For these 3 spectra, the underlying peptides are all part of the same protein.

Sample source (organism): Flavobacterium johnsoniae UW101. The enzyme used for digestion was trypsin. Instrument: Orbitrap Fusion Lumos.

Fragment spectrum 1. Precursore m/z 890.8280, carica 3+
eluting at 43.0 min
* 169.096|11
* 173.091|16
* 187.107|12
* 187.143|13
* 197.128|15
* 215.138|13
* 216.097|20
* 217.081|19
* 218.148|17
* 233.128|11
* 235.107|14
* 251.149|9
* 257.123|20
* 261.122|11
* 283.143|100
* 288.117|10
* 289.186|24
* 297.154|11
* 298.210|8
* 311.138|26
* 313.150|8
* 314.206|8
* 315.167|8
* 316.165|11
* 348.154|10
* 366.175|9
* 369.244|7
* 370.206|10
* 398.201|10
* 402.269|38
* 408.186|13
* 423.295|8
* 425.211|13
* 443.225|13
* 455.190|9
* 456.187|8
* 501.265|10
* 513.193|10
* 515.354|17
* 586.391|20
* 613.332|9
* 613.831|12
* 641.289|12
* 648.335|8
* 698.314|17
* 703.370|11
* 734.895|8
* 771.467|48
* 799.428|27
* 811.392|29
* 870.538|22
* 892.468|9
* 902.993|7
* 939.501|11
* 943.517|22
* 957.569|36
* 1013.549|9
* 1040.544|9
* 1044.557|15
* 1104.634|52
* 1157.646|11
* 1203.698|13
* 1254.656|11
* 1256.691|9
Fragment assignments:
- y2+ +AK, 218.148
- y3+ +A, 289.186
- y4+ +L, 402.269
- y5+ +I, 515.354
- y6+ +A, 586.391
- y8+ +GQ, 771.467
- y9+ +V, 870.538
- y10+ +S, 957.569
- y11+ +F, 1104.634
- y12+ +V, 1203.698
- b2+ +YF, 311.138
- b4+ +SD, 513.193
- b5+ +K, 641.289
- b6+ +G, 698.314
- b7+ +I, 811.392
- b8+ +K, 939.501
- b9+ +T, 1040.544
- b16-NH3++, 892.468
- a2+, 283.143
- int. SV-H2O, 169.096
- int. SV, 187.107
- int. TL-CO, 187.143
- int. TL-H2O, 197.128
- int. TL, 215.138
- int. TN, 216.097
- int. FS, 235.107
- int. GQA, 257.123
- int. TNV-H2O, 297.154
- int. AIL, 298.210
- int. VTL, 314.206
- int. TNV, 315.167
- int. GQAI, 370.206
Interpretation: YFSDKGIKTNVTLVFSVGQAILAAK
Confidence: 0.99

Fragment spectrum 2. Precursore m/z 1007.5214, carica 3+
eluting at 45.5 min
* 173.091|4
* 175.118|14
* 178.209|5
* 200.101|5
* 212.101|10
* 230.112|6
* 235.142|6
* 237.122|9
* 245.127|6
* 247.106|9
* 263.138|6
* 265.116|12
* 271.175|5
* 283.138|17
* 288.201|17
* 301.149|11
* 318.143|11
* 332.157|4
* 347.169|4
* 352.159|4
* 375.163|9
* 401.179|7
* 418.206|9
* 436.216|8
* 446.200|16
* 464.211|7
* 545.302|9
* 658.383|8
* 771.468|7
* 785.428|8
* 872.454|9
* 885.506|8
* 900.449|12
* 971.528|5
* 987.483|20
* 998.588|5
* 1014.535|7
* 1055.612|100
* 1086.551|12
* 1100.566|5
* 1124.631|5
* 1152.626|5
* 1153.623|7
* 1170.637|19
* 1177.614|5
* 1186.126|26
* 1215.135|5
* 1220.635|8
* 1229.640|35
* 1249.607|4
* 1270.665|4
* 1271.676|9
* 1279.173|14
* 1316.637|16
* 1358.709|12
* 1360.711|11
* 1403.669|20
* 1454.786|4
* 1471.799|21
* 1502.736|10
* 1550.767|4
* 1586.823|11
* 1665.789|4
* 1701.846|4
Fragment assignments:
- y1+ +R, 175.118
- y2+ +I, 288.201
- y4+ +QE, 545.302
- y5+ +I, 658.383
- y6+ +L, 771.468
- y7+ +N, 885.506
- y8+ +L, 998.588
- y9+ +G, 1055.612
- y10+ +D, 1170.637
- y11+ +T, 1271.676
- y12+ +S, 1358.709
- y13+ +I, 1471.799
- y14+ +D, 1586.823
- y15+ +D, 1701.846
- y18++ +GRL, 1014.535
- y21++ +PFV, 1186.126
- y22++ +S, 1229.640
- y23++ +V, 1279.173
- y24++ +Y, 1360.711
- b3+ +AGA, 200.101
- b4+ +T, 301.149
- b5+ +Y, 464.211
- y2-NH3+, 271.175
- y10-H2O+, 1152.626
- y10-NH3+, 1153.623
- y13-NH3+, 1454.786
- y21-NH3++, 1177.614
- y22-H2O++, 1220.635
- y23-NH3++, 1270.665
- b4-H2O+, 283.138
- b5-H2O+, 446.200
- a5+, 436.216
- int. AT, 173.091
- int. GAT-H2O, 212.101
- int. GAT, 230.112
- int. YV-CO, 235.142
- int. TY-CO, 237.122
- int. PF, 245.127
- int. TY-H2O, 247.106
- int. YV, 263.138
- int. TY, 265.116
- int. SPF, 332.157
Interpretation: AGATYVSPFVGRLDDISTDGLNLIQEIR
Confidence: 0.99

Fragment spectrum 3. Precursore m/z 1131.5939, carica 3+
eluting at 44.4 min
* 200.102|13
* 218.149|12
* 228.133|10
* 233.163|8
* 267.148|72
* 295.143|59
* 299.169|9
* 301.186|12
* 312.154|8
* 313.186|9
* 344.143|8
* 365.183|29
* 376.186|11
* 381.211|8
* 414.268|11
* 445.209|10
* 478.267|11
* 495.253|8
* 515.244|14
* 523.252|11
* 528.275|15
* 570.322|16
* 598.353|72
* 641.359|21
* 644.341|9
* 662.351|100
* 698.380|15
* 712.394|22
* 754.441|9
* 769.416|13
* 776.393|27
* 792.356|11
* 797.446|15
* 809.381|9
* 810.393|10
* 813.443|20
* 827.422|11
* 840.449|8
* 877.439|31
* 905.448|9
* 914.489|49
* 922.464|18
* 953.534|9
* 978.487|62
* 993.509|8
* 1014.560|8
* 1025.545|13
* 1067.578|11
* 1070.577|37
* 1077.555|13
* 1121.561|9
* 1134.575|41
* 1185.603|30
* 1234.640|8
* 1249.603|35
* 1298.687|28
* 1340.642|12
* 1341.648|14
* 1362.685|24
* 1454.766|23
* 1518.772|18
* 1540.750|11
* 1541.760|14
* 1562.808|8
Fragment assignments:
- y2+ +AK, 218.149
- y3+ +M[+15.9949], 365.183
- y4+ +L, 478.267
- y6+ +PS, 662.351
- y7+ +N, 776.393
- y8+ +T, 877.439
- y9+ +T, 978.487
- y10+ +V, 1077.555
- y11+ +G, 1134.575
- y12+ +D, 1249.603
- y13+ +L, 1362.685
- y15+ +GV, 1518.772
- b2+ +FF, 295.143
- b4+ +ID, 523.252
- b7+ +TAN, 809.381
- b8+ +L, 922.464
- b10+ +AQ, 1121.561
- b11+ +I, 1234.640
- b14+ +KEA, 1562.808
- y3-CH4SO+, 301.186
- y4-CH4SO+, 414.268
- y6-CH4SO+, 598.353
- y6-H2O+, 644.341
- y7-CH4SO+, 712.394
- y8-CH4SO+, 813.443
- y9-CH4SO+, 914.489
- y11-CH4SO+, 1070.577
- y12-CH4SO+, 1185.603
- y13-CH4SO+, 1298.687
- b7-NH3+, 792.356
- a2+, 267.148
- int. AQ, 200.102
- int. NL, 228.133
- int. ANL, 299.169
- int. LAQ, 313.186
- int. FID, 376.186
- int. PSLM[+15.9949], 445.209
Interpretation: FFIDTANLAQIKEAQALGVLDGVTTNPSLM[+15.9949]AK
Confidence: 0.99

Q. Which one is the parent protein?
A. Probable transaldolase (tal, A5FB46).

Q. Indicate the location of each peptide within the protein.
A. FFIDTANLAQIKEAQALGVLDGVTTNPSLMAK (3-34), YFSDKGIKTNVTLVFSVGQAILAAK (100-124), AGATYVSPFVGRLDDISTDGLNLIQEIR (125-152).

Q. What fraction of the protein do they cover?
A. 39% (85 of 218 residues).